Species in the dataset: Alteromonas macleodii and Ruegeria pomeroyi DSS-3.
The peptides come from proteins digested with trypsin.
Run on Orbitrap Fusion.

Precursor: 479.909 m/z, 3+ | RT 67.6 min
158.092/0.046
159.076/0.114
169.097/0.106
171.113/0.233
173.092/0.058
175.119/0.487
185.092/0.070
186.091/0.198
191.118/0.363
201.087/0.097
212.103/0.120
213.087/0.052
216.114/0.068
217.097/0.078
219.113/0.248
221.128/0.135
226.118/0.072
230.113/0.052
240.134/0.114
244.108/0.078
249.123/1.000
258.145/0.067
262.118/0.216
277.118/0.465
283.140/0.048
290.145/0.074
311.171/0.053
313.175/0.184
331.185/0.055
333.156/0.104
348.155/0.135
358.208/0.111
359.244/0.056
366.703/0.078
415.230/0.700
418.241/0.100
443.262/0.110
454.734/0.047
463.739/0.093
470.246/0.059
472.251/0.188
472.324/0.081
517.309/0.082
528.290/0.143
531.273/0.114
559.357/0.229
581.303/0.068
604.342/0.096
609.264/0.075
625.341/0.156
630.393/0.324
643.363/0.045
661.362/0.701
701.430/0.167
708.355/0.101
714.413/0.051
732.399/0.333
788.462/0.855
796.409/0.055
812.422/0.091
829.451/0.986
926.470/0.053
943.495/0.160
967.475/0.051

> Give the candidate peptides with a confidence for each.
FEAFNPAGSVKDR
Match probability: 99%

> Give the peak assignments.
y1-NH3 158.092, internal PA 169.097, internal EA-CO 173.092, y1 175.119, internal AF-CO 191.118, internal EA 201.087, internal NP 212.103, internal AF 219.113, internal PAG 226.118, a2 249.123, internal FN 262.118, b2 277.118, internal NPA 283.140, y2 290.145, y6++ 331.185, internal AFN 333.156, b3 348.155, y7++ 366.703, y8++ 415.230, y3 418.241, y9-NH3++ 463.739, y9++ 472.251, y4 517.309, y11++ 581.303, y5 604.342, b5 609.264, y6 661.362, y7 732.399, y8-NH3 812.422, y8 829.451, y9-NH3 926.470, y9 943.495

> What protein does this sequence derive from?
Cysteine synthase B (cysK, Q5LR83, Ruegeria pomeroyi), residues 41 to 53.

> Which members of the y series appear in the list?
y1, y2, y3, y4, y5, y6, y7, y8, y9 and y11.

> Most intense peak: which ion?
Identity of m/z 249.123: a2 - the first 2 residues (FE), charge 1+, minus CO.

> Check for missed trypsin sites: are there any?
1 in total, after K11.